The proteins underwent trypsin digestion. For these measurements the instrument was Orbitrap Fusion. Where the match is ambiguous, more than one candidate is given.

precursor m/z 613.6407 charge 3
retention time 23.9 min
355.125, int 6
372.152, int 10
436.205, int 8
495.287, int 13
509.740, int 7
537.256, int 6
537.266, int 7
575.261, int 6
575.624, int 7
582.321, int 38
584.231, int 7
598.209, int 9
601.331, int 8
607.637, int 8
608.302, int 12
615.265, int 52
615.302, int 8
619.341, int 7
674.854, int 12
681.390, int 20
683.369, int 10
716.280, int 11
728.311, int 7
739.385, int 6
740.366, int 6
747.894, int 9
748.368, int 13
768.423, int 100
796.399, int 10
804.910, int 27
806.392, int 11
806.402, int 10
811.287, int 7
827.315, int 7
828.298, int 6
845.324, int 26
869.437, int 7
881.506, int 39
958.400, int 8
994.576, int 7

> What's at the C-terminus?
Lysine, K.

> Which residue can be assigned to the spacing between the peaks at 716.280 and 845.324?
A difference of 129.044 is observed; it matches glutamate (E), residue mass 129.043.

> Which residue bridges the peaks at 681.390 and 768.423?
Spacing 87.033 -> serine (S), residue mass 87.032.

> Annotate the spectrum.
768.423 = y(7), 881.506 = y(8), 582.321 = y(5), 804.910 = y(14)++, 845.324 = b(7), 681.390 = y(6), 495.287 = y(4), 674.854 = y(12)-NH3++, 716.280 = b(6), 683.369 = y(12)++, 796.399 = y(14)-NH3++, 372.152 = int(NEQ), 747.894 = y(13)++, 958.400 = b(8), 607.637 = parent-H2O+++, 584.231 = b(5)-H2O, 869.437 = y(15)++, 827.315 = b(7)-H2O, 619.341 = y(11)++, 994.576 = y(9), 739.385 = y(13)-NH3++, 828.298 = b(7)-NH3

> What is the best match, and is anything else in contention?
  TENEQNELISVSGYKK (confident, 99%)

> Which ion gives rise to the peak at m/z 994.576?
It is y(9) at m/z 994.576: the last 9 residues (LISVSGYKK), charge 1+.

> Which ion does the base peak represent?
The ion observed at m/z 768.423 is y(7). It represents the last 7 residues (SVSGYKK), charge 1+.